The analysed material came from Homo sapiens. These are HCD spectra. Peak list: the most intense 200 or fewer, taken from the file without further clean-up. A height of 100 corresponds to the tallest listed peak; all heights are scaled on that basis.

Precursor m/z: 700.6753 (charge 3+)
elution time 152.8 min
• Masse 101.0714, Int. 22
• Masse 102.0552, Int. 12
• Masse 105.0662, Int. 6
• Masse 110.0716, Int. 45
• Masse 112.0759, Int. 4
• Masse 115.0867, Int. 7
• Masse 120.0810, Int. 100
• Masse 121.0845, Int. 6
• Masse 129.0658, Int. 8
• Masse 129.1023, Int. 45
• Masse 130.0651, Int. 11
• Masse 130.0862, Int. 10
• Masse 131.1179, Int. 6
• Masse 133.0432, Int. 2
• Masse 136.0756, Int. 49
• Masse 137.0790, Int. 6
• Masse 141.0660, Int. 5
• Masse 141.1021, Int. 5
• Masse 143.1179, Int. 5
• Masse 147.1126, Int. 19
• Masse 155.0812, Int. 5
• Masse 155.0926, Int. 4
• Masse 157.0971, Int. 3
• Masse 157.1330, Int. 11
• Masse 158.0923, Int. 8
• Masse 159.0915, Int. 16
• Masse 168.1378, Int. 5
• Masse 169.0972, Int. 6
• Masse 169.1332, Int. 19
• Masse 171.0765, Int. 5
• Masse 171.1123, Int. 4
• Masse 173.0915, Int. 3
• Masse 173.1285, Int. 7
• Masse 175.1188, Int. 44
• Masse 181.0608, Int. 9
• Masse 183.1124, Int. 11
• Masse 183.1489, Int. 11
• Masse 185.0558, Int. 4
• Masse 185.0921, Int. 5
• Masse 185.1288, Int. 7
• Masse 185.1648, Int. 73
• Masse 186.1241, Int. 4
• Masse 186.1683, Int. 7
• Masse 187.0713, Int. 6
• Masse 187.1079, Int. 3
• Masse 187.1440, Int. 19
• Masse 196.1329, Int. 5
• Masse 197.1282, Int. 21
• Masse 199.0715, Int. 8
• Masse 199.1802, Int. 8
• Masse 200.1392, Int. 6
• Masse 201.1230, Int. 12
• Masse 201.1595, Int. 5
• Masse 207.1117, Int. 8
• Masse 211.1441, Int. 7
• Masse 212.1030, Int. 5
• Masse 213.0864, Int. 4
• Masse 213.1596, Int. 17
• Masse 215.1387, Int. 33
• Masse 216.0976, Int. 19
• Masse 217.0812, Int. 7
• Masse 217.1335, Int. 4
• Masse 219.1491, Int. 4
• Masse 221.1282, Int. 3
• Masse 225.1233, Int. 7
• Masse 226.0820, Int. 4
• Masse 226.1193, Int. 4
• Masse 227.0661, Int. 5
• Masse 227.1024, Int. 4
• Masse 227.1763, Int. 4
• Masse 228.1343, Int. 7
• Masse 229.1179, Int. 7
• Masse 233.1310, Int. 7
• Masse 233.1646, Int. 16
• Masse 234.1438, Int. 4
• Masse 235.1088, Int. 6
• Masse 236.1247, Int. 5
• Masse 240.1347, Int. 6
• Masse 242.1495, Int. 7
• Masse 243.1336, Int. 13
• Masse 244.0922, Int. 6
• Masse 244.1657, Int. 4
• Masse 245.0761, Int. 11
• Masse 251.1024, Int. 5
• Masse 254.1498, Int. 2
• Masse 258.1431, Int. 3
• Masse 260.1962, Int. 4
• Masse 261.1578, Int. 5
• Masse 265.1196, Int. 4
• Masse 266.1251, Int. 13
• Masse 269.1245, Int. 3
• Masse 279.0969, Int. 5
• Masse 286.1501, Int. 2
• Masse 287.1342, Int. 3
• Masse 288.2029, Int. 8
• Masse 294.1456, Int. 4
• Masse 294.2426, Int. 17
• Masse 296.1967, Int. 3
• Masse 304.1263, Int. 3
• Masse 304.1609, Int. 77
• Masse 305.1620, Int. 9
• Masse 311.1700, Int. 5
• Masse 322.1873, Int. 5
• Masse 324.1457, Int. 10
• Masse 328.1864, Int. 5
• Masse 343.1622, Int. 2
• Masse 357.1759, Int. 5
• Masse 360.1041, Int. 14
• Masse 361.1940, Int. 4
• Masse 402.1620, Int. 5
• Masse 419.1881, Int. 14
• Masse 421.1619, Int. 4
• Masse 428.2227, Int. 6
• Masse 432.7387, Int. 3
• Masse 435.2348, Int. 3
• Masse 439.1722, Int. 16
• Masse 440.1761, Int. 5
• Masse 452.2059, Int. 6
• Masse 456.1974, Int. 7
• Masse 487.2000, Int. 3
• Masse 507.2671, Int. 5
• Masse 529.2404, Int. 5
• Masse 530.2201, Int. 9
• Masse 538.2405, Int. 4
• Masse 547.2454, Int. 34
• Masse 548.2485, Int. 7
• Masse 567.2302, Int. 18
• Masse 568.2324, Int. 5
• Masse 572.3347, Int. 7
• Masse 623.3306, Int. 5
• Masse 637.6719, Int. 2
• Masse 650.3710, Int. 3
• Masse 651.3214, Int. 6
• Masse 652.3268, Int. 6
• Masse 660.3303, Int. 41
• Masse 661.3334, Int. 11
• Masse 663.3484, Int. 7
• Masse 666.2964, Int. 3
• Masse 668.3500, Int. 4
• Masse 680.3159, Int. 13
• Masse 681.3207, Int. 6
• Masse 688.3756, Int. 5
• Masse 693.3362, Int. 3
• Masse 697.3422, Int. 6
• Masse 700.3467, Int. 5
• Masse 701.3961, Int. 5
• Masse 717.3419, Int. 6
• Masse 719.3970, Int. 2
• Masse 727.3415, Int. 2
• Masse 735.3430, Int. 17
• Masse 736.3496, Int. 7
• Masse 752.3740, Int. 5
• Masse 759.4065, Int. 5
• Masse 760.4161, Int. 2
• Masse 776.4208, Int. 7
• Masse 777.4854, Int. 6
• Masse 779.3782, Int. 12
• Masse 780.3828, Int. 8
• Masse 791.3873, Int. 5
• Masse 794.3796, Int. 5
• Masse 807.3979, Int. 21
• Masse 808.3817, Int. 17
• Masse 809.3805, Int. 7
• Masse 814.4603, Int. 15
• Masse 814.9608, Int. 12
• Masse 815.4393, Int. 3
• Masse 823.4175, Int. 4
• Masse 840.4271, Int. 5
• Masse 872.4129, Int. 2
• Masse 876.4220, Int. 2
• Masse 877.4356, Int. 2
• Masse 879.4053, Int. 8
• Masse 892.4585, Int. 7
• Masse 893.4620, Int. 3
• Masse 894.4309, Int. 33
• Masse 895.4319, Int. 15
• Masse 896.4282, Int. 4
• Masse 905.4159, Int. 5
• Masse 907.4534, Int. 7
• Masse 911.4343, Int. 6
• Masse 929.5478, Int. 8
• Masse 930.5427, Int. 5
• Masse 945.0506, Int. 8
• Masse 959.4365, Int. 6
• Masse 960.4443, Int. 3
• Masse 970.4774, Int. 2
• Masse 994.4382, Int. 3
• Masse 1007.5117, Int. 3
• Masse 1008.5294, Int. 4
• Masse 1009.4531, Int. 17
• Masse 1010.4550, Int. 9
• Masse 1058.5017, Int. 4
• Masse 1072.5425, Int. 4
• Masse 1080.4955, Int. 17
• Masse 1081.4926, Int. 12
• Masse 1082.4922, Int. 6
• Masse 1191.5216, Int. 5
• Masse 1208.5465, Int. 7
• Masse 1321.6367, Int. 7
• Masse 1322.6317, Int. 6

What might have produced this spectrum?
* LVDWHQLQADSFIQDER | secure

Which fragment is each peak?
  101.0714 imm. Q
  102.0552 imm. E
  110.0716 imm. H
  120.0810 imm. F
  121.0845 imm. F isotope
  158.0923 y1-NH3
  159.0915 imm. W
  175.1188 y1
  185.1648 a2
  186.1683 a2 isotope
  187.0713 internal AD
  207.1117 internal SF-CO
  213.1596 b2
  216.0976 internal QD-CO
  217.0812 internal DE-CO
  227.0661 internal DE-H2O
  233.1646 internal FI-CO
  235.1088 internal SF
  242.1495 internal QL
  244.0922 internal QD
  245.0761 internal DE
  261.1578 internal FI
  265.1196 y4-H2O^2
  266.1251 internal HQ
  286.1501 y2-H2O
  287.1342 y2-NH3
  304.1609 y2
  305.1620 y2 isotope
  324.1457 internal WH
  328.1864 b3
  357.1759 internal IQD
  402.1620 y3-NH3
  419.1881 y3
  439.1722 internal DWH
  440.1761 internal DWH isotope
  452.2059 internal WHQ
  507.2671 internal HQLQ
  529.2404 y4-H2O
  530.2201 y4-NH3
  538.2405 internal VDWH
  547.2454 y4
  548.2485 y4 isotope
  567.2302 internal DWHQ
  568.2324 internal DWHQ isotope
  623.3306 a5
  651.3214 b5
  660.3303 y5
  661.3334 y5 isotope
  779.3782 b6
  780.3828 b6 isotope
  807.3979 y6
  876.4220 y7-H2O
  892.4585 b7
  893.4620 b7 isotope
  894.4309 y7
  895.4319 y7 isotope
  896.4282 y7 2nd isotope
  1009.4531 y8
  1010.4550 y8 isotope
  1080.4955 y9
  1081.4926 y9 isotope
  1082.4922 y9 2nd isotope
  1191.5216 y10-NH3
  1208.5465 y10
  1321.6367 y11
  1322.6317 y11 isotope

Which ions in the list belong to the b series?
b2, b3, b5, b6 and b7.

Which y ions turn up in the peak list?
y1, y2, y3, y4, y5, y6, y7, y8, y9, y10 and y11.

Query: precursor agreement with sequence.
From the calculated m/z, 700.6763, an error of -1.5 ppm follows.

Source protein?
Nuclear pore complex protein Nup98-Nup96 (NUP98, P52948), residues 1379 to 1395.